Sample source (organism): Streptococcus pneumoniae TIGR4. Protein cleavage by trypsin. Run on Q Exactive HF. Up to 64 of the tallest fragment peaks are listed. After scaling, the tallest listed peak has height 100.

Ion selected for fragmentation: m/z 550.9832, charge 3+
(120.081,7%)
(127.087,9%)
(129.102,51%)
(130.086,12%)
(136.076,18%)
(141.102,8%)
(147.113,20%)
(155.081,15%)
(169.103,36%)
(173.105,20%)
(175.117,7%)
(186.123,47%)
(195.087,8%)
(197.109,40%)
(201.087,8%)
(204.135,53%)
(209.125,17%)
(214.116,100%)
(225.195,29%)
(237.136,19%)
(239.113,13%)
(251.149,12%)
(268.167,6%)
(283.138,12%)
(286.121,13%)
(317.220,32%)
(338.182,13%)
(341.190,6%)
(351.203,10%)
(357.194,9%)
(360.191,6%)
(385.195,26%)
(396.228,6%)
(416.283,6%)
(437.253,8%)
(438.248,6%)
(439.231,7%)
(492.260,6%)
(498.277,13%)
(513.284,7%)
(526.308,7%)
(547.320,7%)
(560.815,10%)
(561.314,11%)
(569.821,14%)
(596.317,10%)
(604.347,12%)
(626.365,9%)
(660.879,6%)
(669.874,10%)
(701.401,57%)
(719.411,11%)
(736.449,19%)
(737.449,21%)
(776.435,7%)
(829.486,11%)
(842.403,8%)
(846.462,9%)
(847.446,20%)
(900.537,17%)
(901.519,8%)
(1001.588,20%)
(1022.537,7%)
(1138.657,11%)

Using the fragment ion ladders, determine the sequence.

Precursor m/z 550.9832, charge 3+, neutral mass 1649.928 Da.

y series, read from the C-terminus, starting from water plus a proton (19.018):
y1 147.113: +128.095 = K
y2 204.135: +57.022 = G
y3 317.220: +113.085 = L/I
y4 416.283: +99.063 = V
y5 547.320: +131.037 = M
y6 604.347: +57.027 = G
y7 701.401: +97.054 = P
y8 829.486: +128.085 = K
y9 900.537: +71.051 = A
y10 1001.588: +101.051 = T
y11 1138.657: +137.069 = H
Taking the last y ion from MH+ leaves 512.28 = a stretch that the mass alone does not identify

Result: [gap 512.28]HTAKPGMVLGK, incomplete where a mass is shown. I and L are not distinguished.

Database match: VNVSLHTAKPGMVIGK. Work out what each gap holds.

- VNVSL: calculated 512.296, observed 512.28
Its calculated mass is 1649.929 Da, and the precursor gives 1649.928.

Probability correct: 0.99
Annotation: 127.087 [internal PG-CO]; 129.102 [y1-H2O]; 130.086 [y1-NH3]; 147.113 [y1]; 155.081 [internal PG]; 186.123 [a2]; 204.135 [y2]; 214.116 [b2]; 239.113 [internal HT]; 251.149 [internal LH]; 286.121 [internal PGM]; 317.220 [y3]; 338.182 [internal SLH]; 351.203 [y7^2+]; 416.283 [y4]; 438.248 [internal HTAK]; 439.231 [internal SLHT]; 498.277 [internal PGMVI]; 547.320 [y5]; 560.815 [y11-H2O^2+]; 561.314 [y11-NH3^2+]; 569.821 [y11^2+]; 604.347 [y6]; 626.365 [y12^2+]; 660.879 [y13-H2O^2+]; 669.874 [y13^2+]; 701.401 [y7]; 719.411 [y14^2+]; 776.435 [y15^2+]; 829.486 [y8]; 900.537 [y9]; 1001.588 [y10]; 1138.657 [y11]